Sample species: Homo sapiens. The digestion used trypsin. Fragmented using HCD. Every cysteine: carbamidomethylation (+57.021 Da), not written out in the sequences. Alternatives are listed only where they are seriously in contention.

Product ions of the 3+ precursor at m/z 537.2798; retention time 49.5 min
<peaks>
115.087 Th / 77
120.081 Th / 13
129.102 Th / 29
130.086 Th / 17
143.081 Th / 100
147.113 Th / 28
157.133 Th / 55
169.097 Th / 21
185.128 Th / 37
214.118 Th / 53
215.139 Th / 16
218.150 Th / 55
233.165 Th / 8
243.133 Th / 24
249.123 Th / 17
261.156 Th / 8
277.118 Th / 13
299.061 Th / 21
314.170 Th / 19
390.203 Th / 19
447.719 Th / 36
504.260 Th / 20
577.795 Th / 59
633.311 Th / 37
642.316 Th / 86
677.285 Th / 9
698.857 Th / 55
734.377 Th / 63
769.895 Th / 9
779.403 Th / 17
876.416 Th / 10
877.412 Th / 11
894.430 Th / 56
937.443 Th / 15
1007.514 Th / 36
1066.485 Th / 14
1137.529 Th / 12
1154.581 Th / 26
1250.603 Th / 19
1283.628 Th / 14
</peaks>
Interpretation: AAALEFLN(deam)RFEEAK [99%]
Matched intensity: 90%
Backbone bonds with an ion: 10 of 13
Protein's organism: Homo sapiens
Observed mass: 1608.818 Da
Order not shown by the fragments: R9-E12
Fragment assignments: 143.081 is b2, 642.316 is y10(2+), 115.087 is a2, 734.377 is y12(2+), 577.795 is y9(2+), 894.430 is y7, 157.133 is internal-AL-CO, 218.150 is y2, 698.857 is y11(2+), 214.118 is b3, 185.128 is internal-AL, 633.311 is y10-H2O(2+), 447.719 is y7(2+), 1007.514 is y8, 129.102 is y1-H2O, 147.113 is y1, 1154.581 is y9, 243.133 is internal-LE, 504.260 is y8(2+), 314.170 is internal-ALE, 390.203 is y6(2+), 249.123 is internal-EF-CO, 130.086 is y1-NH3, 779.403 is y6, 215.139 is internal-LE-CO, 1283.628 is y10, 277.118 is internal-EF, 120.081 is immonium F, 877.412 is y7-H2O iso1, 876.416 is y7-H2O, 769.895 is y13(2+)